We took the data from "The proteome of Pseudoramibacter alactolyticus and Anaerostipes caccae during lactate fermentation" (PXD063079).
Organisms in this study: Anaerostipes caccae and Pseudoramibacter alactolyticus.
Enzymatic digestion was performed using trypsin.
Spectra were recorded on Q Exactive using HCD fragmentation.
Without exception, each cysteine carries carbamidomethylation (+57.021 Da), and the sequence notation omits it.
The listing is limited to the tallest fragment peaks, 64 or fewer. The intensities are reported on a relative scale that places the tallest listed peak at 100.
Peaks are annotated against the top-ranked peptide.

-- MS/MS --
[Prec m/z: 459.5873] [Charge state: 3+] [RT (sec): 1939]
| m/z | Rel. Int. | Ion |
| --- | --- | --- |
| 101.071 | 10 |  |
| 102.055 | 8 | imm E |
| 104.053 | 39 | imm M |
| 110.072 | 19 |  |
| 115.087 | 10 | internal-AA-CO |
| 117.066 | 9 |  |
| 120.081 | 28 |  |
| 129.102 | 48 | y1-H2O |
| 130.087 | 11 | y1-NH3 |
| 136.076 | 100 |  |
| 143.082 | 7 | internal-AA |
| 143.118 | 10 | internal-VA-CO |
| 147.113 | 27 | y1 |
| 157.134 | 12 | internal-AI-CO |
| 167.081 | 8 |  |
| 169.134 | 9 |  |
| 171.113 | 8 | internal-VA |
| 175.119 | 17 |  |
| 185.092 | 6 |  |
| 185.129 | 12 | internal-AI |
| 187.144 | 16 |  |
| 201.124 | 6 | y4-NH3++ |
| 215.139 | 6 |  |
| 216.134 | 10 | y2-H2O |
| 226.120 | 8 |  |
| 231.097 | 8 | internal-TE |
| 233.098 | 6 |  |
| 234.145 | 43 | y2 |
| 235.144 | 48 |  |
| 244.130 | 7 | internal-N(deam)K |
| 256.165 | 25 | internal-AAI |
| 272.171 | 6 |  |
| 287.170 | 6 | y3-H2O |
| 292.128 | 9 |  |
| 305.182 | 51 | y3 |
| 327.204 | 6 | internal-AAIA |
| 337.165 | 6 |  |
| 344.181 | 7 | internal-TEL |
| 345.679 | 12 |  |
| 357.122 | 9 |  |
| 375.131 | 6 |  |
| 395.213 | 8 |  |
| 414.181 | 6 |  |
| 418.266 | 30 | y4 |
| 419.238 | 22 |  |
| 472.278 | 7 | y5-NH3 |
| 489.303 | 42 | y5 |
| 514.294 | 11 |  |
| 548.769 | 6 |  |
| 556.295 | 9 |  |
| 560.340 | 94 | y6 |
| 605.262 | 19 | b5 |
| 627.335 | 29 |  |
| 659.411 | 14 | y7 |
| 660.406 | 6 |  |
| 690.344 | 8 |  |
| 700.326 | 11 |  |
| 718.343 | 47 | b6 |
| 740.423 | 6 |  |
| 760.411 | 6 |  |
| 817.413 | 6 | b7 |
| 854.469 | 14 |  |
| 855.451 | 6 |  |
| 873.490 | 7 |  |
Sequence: MN(deam)KTELVAAIASK (prob. 95%)
Elemental formula: C59H105N15O20S
Theoretical neutral mass: 1375.7381 Da
Error: +1.4 ppm
Backbone bonds with an ion: 8 of 12
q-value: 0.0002
Protein match: DNA-binding protein HU (hup, B0MEU3)